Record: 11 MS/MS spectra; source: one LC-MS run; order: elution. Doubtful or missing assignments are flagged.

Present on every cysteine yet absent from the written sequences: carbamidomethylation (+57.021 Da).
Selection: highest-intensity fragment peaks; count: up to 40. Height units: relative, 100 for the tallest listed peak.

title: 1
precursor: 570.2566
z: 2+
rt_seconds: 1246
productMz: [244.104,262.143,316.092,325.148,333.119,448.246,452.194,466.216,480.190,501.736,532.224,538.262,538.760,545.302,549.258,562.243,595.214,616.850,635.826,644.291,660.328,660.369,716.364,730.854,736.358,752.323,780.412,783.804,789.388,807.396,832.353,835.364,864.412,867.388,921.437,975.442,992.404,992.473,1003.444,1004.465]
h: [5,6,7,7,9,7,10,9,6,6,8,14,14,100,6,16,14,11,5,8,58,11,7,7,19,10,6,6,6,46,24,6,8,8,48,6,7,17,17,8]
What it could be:
- M(ox)ANFDPSVSR: 99%
Labelled peaks:
| m/z | ion |
|---|---|
| 316.092 | b3-NH3 |
| 333.119 | b3 |
| 448.246 | y4 |
| 452.194 | a4 |
| 480.190 | b4 |
| 538.262 | precursor-CH4SO^2 |
| 538.760 | precursor-CH4SO^2 iso1 |
| 545.302 | y5 |
| 595.214 | b5 |
| 660.328 | y6 |
| 789.388 | y7-H2O |
| 807.396 | y7 |
| 921.437 | y8 |
| 975.442 | y9-NH3 |
| 992.473 | y9 |

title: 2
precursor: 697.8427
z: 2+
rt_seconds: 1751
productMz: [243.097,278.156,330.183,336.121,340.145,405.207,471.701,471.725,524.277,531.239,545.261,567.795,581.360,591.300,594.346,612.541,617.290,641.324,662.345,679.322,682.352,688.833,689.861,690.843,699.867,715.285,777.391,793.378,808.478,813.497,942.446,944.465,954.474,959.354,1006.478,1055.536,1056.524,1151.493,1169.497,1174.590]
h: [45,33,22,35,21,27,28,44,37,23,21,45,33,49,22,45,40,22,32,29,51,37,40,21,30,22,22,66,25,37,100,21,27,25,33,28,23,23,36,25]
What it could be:
- (+26)-SEPIPESNDGPVK: 35%
- something else: 65%
Labelled peaks:
| m/z | ion |
|---|---|
| 243.097 | b2 |
| 340.145 | b3 |
| 471.725 | y9^2 |
| 567.795 | y11-H2O^2 |
| 641.324 | y12^2 |
| 679.322 | b6 |
| 688.833 | precursor-H2O^2 |
| 942.446 | y9 |
| 1055.536 | y10 |

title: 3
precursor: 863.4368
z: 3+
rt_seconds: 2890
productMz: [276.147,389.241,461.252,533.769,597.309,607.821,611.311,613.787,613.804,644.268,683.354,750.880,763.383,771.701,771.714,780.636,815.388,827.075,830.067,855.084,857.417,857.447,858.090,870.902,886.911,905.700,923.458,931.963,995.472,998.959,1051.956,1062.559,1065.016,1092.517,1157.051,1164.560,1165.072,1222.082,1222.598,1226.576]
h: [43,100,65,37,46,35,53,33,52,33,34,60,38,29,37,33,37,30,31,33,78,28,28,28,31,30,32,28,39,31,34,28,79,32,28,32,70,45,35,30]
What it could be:
- FLQAHEHLSWLHEINSQELEK: 70%
- something else: 30%
Labelled peaks:
| m/z | ion |
|---|---|
| 389.241 | y3 |
| 597.309 | b5 |
| 613.804 | y10^2 |
| 763.383 | y12^2 |
| 857.417 | precursor-H2O^3 |
| 923.458 | y15-NH3^2 |
| 931.963 | y15^2 |
| 1065.016 | y17^2 |
| 1157.051 | b19^2 |
| 1164.560 | y19^2 |
| 1165.072 | y19^2 iso1 |
| 1226.576 | y10 |

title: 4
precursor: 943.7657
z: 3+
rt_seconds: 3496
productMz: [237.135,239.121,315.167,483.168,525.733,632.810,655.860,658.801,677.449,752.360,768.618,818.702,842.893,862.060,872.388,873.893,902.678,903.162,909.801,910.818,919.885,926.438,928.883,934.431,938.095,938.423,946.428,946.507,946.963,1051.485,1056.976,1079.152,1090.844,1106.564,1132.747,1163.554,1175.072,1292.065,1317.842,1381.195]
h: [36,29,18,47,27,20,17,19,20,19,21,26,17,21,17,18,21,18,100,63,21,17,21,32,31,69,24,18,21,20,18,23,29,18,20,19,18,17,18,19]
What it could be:
- CANHPSAVNVLTEHSEELGEFMETK: 30%
- something else: 70%
Labelled peaks:
| m/z | ion |
|---|---|
| 483.168 | b4 |
| 525.733 | b10^2 |
| 632.810 | b12^2 |
| 873.893 | b16^2 |
| 938.095 | precursor-NH3^3 |
| 938.423 | b17^2 |
| 1163.554 | b11 |

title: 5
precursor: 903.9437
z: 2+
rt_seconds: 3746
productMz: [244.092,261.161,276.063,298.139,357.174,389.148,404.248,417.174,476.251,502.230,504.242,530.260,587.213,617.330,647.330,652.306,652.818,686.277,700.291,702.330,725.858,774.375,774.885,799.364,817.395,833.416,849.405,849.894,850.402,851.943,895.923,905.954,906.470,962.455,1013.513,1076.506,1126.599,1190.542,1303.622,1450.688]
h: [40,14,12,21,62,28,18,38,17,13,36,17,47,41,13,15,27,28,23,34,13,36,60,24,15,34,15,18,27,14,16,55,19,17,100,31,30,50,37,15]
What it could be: unknown

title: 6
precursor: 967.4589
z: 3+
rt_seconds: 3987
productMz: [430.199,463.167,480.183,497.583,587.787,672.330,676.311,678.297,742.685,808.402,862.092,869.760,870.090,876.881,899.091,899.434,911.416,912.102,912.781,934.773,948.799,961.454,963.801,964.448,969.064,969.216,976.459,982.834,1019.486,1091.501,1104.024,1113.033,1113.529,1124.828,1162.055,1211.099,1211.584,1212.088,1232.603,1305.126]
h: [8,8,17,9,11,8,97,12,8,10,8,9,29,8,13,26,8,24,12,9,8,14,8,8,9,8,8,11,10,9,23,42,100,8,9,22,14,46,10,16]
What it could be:
- LGVHPLSCHGWVLGEHGDSSVPVWSGM: 60%
- something else: 40%
Labelled peaks:
| m/z | ion |
|---|---|
| 480.183 | y4 |
| 672.330 | b12^2 |
| 676.311 | y6 |
| 961.454 | precursor-H2O^3 |
| 976.459 | b18^2 |
| 1104.024 | b21-H2O^2 |
| 1113.033 | b21^2 |
| 1113.529 | b21^2 iso1 |
| 1211.099 | b23^2 |

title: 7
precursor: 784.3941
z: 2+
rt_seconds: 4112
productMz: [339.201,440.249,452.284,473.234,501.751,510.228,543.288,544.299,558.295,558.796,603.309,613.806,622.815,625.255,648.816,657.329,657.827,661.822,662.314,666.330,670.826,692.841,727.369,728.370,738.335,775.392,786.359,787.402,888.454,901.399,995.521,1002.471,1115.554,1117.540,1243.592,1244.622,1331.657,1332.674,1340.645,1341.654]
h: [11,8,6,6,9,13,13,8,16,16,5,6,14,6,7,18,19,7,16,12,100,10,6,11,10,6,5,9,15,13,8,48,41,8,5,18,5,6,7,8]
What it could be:
- ASLDRPFTNLESAF: 99%
Labelled peaks:
| m/z | ion |
|---|---|
| 501.751 | b9^2 |
| 543.288 | b5 |
| 558.295 | b10^2 |
| 558.796 | b10^2 iso1 |
| 613.806 | b11-H2O^2 |
| 622.815 | b11^2 |
| 648.816 | y11^2 |
| 657.329 | b12-H2O^2 |
| 657.827 | b12-H2O^2 iso1 |
| 662.314 | y6-H2O |
| 666.330 | b12^2 |
| 692.841 | b13-H2O^2 |
| 775.392 | precursor-H2O^2 |
| 787.402 | b7 |
| 888.454 | b8 |
| 1244.622 | b11 |
| 1331.657 | b12 |

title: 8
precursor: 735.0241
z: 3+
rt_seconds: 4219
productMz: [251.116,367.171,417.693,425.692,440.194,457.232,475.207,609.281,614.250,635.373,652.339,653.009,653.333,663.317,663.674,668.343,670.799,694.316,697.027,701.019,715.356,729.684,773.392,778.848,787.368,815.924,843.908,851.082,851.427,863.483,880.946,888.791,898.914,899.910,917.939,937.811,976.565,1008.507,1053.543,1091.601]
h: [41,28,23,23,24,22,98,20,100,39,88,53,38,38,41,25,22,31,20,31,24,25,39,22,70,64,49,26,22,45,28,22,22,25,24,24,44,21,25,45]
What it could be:
- N(deam)THATTHNAYDLEVIDIFK: 40%
- NTHATTHN(deam)AYDLEVIDIFK: 40%
- something else: 20%
Labelled peaks for the leading candidate:
| m/z | ion |
|---|---|
| 475.207 | b9^2 |
| 614.250 | b11^2 |
| 635.373 | y5 |
| 670.799 | b12^2 |
| 863.483 | y7 |
| 880.946 | y15-H2O^2 |
| 898.914 | b16^2 |
| 976.565 | y8 |
| 1091.601 | y9 |

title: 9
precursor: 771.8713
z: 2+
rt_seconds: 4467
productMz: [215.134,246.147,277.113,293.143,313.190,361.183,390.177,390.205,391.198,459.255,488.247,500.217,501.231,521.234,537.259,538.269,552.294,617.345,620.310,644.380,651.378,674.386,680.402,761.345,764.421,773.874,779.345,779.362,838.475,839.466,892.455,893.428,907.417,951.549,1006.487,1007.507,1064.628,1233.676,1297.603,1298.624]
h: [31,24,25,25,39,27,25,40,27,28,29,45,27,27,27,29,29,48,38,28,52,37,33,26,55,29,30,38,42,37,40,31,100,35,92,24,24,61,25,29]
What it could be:
- ELFEPYGAVYQIN: 70%
- something else: 30%
Labelled peaks:
| m/z | ion |
|---|---|
| 246.147 | y2 |
| 390.205 | b3 |
| 391.198 | internal VYQ |
| 488.247 | internal PYGAV |
| 501.231 | b4-H2O |
| 537.259 | y4 |
| 761.345 | b6-H2O |
| 779.362 | b6 |
| 907.417 | b8 |
| 1006.487 | b9 |
| 1297.603 | b11 |

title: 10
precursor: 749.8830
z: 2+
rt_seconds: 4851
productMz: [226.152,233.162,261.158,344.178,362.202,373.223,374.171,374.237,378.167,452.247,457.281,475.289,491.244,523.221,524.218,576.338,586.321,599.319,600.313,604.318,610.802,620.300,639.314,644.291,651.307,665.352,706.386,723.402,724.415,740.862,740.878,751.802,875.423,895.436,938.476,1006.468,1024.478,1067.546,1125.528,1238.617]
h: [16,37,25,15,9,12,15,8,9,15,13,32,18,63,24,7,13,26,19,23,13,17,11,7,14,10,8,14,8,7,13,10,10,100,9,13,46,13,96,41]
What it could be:
- LFITEFPKPEFM: 98%
Labelled peaks:
| m/z | ion |
|---|---|
| 226.152 | internal PK |
| 233.162 | a2 |
| 261.158 | b2 |
| 344.178 | internal ITE |
| 373.223 | internal FPK |
| 374.171 | internal EFP |
| 374.237 | b3 |
| 378.167 | internal TEF |
| 452.247 | internal PKPE |
| 457.281 | b4-H2O |
| 475.289 | b4 |
| 523.221 | y4 |
| 586.321 | b5-H2O |
| 599.319 | internal PKPEF |
| 610.802 | y10-H2O^2 |
| 651.307 | y5 |
| 740.878 | precursor-H2O^2 |
| 895.436 | y7 |
| 1006.468 | y8-H2O |
| 1024.478 | y8 |
| 1125.528 | y9 |
| 1238.617 | y10 |

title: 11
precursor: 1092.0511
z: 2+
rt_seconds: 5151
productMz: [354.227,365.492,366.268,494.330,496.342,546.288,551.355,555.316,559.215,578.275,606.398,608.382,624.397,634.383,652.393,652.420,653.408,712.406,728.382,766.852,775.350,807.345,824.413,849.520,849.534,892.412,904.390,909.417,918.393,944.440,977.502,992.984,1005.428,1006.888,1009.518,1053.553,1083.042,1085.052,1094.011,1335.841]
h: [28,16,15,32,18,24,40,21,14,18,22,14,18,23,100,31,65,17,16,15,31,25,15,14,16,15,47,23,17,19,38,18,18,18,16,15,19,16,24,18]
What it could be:
- (+26)-ILLQGTPVAQMTEDAVDAER: 40%
- something else: 60%
Labelled peaks:
| m/z | ion |
|---|---|
| 366.268 | b3 |
| 494.330 | b4 |
| 551.355 | b5 |
| 634.383 | b6-H2O |
| 652.393 | b6 |
| 775.350 | y7 |
| 904.390 | y8 |
| 909.417 | y17^2 |
| 1005.428 | y9 |
| 1083.042 | precursor-H2O^2 |

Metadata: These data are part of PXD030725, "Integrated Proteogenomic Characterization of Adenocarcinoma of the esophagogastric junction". The sample was taken from Homo sapiens. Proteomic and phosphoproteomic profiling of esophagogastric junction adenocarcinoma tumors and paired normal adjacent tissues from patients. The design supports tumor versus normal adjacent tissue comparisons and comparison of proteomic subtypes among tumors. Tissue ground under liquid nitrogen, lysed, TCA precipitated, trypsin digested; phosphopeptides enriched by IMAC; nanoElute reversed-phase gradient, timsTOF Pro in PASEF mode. Sample conditions: material: esophagogastric junction tissue. The protein sample was treated with trypsin for digestion.